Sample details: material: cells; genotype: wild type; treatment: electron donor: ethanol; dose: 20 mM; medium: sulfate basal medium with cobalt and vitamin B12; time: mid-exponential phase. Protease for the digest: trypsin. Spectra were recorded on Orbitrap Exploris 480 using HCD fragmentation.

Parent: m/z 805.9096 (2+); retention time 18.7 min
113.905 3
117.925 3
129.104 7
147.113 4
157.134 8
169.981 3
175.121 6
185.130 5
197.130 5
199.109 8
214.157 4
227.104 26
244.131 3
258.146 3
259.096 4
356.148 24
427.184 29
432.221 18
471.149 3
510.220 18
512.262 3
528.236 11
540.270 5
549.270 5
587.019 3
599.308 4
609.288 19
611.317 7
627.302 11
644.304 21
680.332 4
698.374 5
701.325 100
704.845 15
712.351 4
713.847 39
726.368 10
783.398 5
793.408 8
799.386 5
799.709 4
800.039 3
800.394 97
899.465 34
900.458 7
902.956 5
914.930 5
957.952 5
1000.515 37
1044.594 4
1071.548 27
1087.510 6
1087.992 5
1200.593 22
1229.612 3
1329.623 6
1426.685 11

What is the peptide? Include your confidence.
LAPEEATVVGPDGAER
Est. probability: 99%

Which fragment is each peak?
157.134: a(2)+
175.121: y(1)+
185.130: b(2)+
199.109: PE-CO internal
227.104: PE internal
259.096: EE internal
356.148: PEE internal
427.184: APEE internal
432.221: y(4)+
528.236: PEEAT internal
540.270: b(5)+
627.302: PEEATV internal
644.304: y(6)+
701.325: y(7)+
704.845: y(14)-H2O++
712.351: b(7)+
713.847: y(14)++
793.408: b(8)-H2O+
800.394: y(8)+
899.465: y(9)+
1000.515: y(10)+
1071.548: y(11)+
1200.593: y(12)+
1329.623: y(13)+
1426.685: y(14)+

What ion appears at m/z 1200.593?
That's y(12)+ at m/z 1200.593, in other words the last 12 residues (EATVVGPDGAER), charge 1+.